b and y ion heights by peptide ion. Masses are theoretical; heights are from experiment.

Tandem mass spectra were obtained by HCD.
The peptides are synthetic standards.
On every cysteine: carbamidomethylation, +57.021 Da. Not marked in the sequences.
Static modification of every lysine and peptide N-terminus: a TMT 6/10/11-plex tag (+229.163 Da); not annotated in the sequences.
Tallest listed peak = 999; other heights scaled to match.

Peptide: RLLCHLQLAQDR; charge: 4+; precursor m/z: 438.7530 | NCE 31
175.119=180 y1
193.639=10 b1 2+
245.124=20 y4 2+
290.146=60 y2
303.848=60 b5 3+
341.543=30 b6 3+
384.229=250 b7 3+
386.739=90 b4 2+
418.204=230 y3
421.923=20 b8 3+
455.268=999 b5 2+
489.242=440 y4
511.810=430 b6 2+
575.839=350 b7 2+
602.326=410 y5
632.381=40 b8 2+
667.900=20 b9 2+
730.384=110 y6
772.470=50 b4
843.468=10 y7
909.529=40 b5

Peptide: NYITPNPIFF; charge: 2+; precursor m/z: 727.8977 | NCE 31
166.086=30 y1
313.155=130 y2
344.213=10 b1
507.276=90 b2
523.292=30 y4
620.361=130 b3
721.408=549 b4
932.504=999 b6
1029.557=20 b7
1142.641=100 b8

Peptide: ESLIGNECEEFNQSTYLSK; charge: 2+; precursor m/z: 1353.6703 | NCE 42
359.213=490 b1
376.276=310 y1
446.245=999 b2
463.308=480 y2
559.329=759 b3
576.392=250 y3
672.413=330 b4
729.434=150 b5
739.455=150 y4
840.503=100 y5
843.477=150 b6
927.535=110 y6
972.520=120 b7
1132.551=40 b8
1169.636=30 y8
1261.593=50 b9

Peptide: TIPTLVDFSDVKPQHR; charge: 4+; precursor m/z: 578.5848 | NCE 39
175.119=280 y1
269.148=30 y4 2+
312.178=50 y2
331.218=260 b1
440.236=20 y3
444.302=999 b2
447.777=110 y5 2+
497.311=519 y6 2+
537.289=310 y4
541.355=20 b3
554.825=170 y7 2+
598.341=450 y8 2+
642.402=749 b4
671.875=579 y9 2+
729.389=769 y10 2+
755.486=460 b5
778.923=280 y11 2+
835.465=50 y12 2+
854.555=20 b6
885.989=10 y13 2+
894.547=30 y5
969.582=50 b7
993.616=10 y6
1195.674=10 y8

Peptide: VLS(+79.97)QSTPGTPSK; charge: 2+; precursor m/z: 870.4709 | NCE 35
329.239=649 b1
376.276=589 y1
442.323=290 b2
463.308=70 y2
560.361=999 y3
661.408=120 y4
718.430=60 y5
815.482=799 y6
916.530=80 y7
1003.562=70 y8
1131.621=70 y9

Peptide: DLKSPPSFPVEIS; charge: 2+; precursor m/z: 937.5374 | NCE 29
106.050=20 y1
219.134=20 y2
345.197=70 b1
348.177=20 y3
458.281=20 b2
544.298=130 y5
548.842=20 b6 2+
592.358=190 b7 2+
665.892=629 b8 2+
691.366=30 y6
714.419=160 b9 2+
763.953=400 b10 2+
815.539=80 b3
828.474=999 b11 2+
885.016=270 b12 2+
902.571=150 b4
972.504=80 y9
1183.709=60 b7
1330.777=130 b8
1526.898=10 b10

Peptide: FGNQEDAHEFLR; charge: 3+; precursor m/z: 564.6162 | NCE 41
175.119=819 y1
288.203=150 y2
351.190=490 y5 2+
377.239=599 b1
386.709=60 y6 2+
434.260=729 b2
435.271=739 y3
444.222=10 y7 2+
548.303=829 b3
564.314=999 y4
564.767=40 b8 2+
629.289=20 b9 2+
629.794=10 y10 2+
676.362=300 b4
701.373=340 y5
772.410=290 y6
805.404=80 b5
887.437=170 y7
920.431=430 b6
991.468=100 b7
1016.480=60 y8
1128.527=10 b8
1315.603=10 y11

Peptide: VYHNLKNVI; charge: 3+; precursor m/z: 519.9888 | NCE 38
132.102=20 y1
231.170=40 y2
315.184=549 b3 2+
329.239=190 b1
372.206=999 b4 2+
428.748=140 b5 2+
492.302=689 b2
533.832=10 y7 2+
607.377=90 b6 2+
629.361=260 b3
664.398=80 b7 2+
702.471=170 y4
743.404=50 b4
815.555=70 y5
856.488=20 b5
929.598=40 y6

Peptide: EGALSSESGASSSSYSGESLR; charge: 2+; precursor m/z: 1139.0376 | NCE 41
175.119=420 y1
288.203=60 y2
359.213=430 b1
375.235=300 y3
416.234=529 b2
487.271=999 b3
504.278=40 y4
561.299=120 y5
600.355=500 b4
648.331=160 y6
687.387=380 b5
774.419=190 b6
811.394=130 y7
898.427=140 y8
903.462=300 b7
985.458=140 y9
990.494=170 b8
1047.516=210 b9
1072.491=150 y10
1118.553=190 b10
1159.523=160 y11
1205.585=90 b11
1230.560=80 y12
1287.581=200 y13
1292.617=70 b12
1374.613=310 y14
1379.649=30 b13
1466.681=30 b14
1503.656=120 y15
1590.688=150 y16
1629.744=30 b15
1677.720=210 y17
1790.804=90 y18
1861.841=30 y19
1918.862=70 y20

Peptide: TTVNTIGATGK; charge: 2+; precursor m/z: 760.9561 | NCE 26
331.218=333 b1
376.276=222 y1
432.266=222 b2
433.297=333 y2
531.334=555 b3
534.345=222 y3
605.382=111 y4
645.377=222 b4
662.403=999 y5
746.425=444 b5
775.488=333 y6
859.509=666 b6
876.535=222 y7
916.530=111 b7
987.567=222 b8
990.578=555 y8
1088.615=222 b9
1089.646=222 y9
1190.694=333 y10

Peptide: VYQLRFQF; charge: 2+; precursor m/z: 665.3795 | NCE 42
166.086=110 y1
294.145=140 y2
329.239=789 b1
441.213=40 y3
445.276=350 b5 2+
492.302=669 b2
518.811=40 b6 2+
582.840=40 b7 2+
597.314=90 y4
620.361=999 b3
710.398=90 y5
733.445=300 b4
838.457=90 y6
1001.520=250 y7

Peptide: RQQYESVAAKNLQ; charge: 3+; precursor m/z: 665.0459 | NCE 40
147.076=509 y1
193.639=70 b1 2+
257.669=110 b2 2+
260.160=120 y2
321.698=170 b3 2+
374.203=20 y3
386.271=200 b1
403.230=160 b4 2+
467.751=829 b5 2+
511.267=999 b6 2+
514.330=150 b2
560.801=400 b7 2+
596.320=460 b8 2+
631.838=150 b9 2+
642.388=90 b3
731.461=230 y4
802.498=300 y5
805.452=50 b4
810.467=90 b10 2+
867.489=190 b11 2+
873.536=350 y6
934.494=150 b5
972.604=60 y7
1021.526=160 b6
1059.636=70 y8
1120.595=70 b7
1191.632=90 b8
1262.669=90 b9

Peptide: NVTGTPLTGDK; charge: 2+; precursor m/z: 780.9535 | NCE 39
344.213=789 b1
376.276=999 y1
430.258=20 y6 2+
443.282=460 b2
491.303=90 y2
544.329=270 b3
548.324=260 y3
601.351=270 b4
649.372=260 y4
702.398=589 b5
762.456=50 y5
859.509=719 y6
912.535=90 b7
960.556=70 y7
1013.583=40 b8
1017.578=150 y8
1118.625=200 y9
1185.631=120 b10
1217.694=60 y10